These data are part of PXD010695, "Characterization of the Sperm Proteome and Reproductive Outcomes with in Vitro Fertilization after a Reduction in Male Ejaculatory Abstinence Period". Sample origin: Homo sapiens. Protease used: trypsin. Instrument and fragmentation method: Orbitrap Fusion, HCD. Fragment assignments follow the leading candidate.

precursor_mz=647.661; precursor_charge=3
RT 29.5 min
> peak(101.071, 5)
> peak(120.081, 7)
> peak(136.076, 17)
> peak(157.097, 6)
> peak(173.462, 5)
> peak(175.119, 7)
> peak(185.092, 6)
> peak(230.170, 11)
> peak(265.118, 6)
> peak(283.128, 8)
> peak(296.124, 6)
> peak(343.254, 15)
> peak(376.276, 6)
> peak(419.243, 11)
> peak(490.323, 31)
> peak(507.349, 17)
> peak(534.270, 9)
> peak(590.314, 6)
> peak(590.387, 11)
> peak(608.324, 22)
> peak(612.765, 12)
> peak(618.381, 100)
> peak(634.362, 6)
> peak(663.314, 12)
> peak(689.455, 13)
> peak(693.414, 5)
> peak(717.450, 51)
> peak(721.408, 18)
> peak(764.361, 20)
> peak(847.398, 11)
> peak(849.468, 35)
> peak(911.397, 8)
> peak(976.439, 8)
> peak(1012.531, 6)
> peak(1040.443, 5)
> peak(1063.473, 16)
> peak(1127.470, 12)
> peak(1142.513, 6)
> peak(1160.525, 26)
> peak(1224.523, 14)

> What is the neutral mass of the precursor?
1939.961 Da = 3 × (m/z − 1.00728).

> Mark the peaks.
101.071 Imm-Q | 120.081 Imm-F | 157.097 int PS-CO | 175.119 y(1) | 185.092 int PS | 230.170 intact tag | 343.254 b(1) | 419.243 y(3) | 490.323 b(2) | 534.270 y(4) | 590.387 a(3) | 612.765 y(10)++ | 618.381 b(3) | 663.314 y(5) | 689.455 a(4) | 717.450 b(4) | 764.361 y(6) | 847.398 y(7)-CH4SO | 911.397 y(7) | 976.439 y(8)-CH4SO | 1040.443 y(8) | 1063.473 y(9)-CH4SO | 1127.470 y(9) | 1160.525 y(10)-CH4SO | 1224.523 y(10)

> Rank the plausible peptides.
* (tmt)-IFQVPSEM(ox)TEDIMR [99%]